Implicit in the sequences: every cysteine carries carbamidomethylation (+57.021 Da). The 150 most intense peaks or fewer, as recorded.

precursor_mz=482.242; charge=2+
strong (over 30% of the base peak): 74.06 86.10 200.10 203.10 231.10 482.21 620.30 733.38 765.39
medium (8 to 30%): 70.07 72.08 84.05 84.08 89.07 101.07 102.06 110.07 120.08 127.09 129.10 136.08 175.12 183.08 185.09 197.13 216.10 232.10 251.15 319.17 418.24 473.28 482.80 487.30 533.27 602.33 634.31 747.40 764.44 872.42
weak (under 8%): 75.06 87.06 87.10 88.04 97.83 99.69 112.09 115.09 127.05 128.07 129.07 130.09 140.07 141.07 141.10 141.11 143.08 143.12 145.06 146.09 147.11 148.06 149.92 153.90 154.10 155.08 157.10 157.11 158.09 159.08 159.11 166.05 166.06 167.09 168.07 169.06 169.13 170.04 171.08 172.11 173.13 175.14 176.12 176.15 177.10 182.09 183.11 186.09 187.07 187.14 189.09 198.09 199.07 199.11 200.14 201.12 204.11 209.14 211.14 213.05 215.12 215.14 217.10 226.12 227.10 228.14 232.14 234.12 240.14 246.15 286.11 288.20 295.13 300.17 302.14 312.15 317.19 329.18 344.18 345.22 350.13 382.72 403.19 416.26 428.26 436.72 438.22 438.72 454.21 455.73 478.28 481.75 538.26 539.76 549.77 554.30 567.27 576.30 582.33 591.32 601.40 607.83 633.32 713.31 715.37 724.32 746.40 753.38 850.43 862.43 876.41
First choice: TEISDVSGR
Posterior probability: 99%
Mods: none
Theoretical neutral mass: 962.4669 Da
Share of listed intensity explained: 45%
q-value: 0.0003
Interpreted peaks:
| m/z | ion |
|---|---|
| 175.12 | y(1) |
| 232.14 | y(2) |
| 319.17 | y(3) |
| 418.24 | y(4) |
| 533.27 | y(5) |
| 620.30 | y(6) |
| 733.38 | y(7) |
| 862.43 | y(8) |
| 231.10 | b(2) |
| 344.18 | b(3) |
| 157.11 | y(1)-H2O |
| 158.09 | y(1)-NH3 |
| 302.14 | y(3)-NH3 |
| 715.37 | y(7)-H2O |
| 74.06 | a(1) |
| 203.10 | a(2) |
| 127.05 | SG-H2O internal |
| 145.06 | SG internal |
| 173.13 | IS-CO internal |
| 183.11 | IS-H2O internal |
| 201.12 | IS internal |
| 72.08 | imm V |
| 84.05 | imm E-H2O |
| 86.10 | imm L/I |
| 88.04 | imm D |
| 102.06 | imm E |
| 112.09 | imm R-NH3 |
| 87.10 | imm L/I M+1 |
| 176.12 | y(1) M+1 |
| 204.11 | a(2) M+1 |
| 232.10 | b(2) M+1 |

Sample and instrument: The sample under study is from Pseudomonas aeruginosa BWHPSA046. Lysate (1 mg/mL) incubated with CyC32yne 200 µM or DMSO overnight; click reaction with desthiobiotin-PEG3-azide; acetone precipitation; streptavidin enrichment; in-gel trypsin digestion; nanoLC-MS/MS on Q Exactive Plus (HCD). Conditions of this sample: strain: PAO1; material: total cell lysate; extract: streptavidin enrichment of desthiobiotin-clicked proteins. Proteins were subjected to digestion with trypsin. Tandem mass spectra were obtained on Q Exactive Plus. Fragment peaks have been charge-reduced to 1+ wherever their charge could be determined.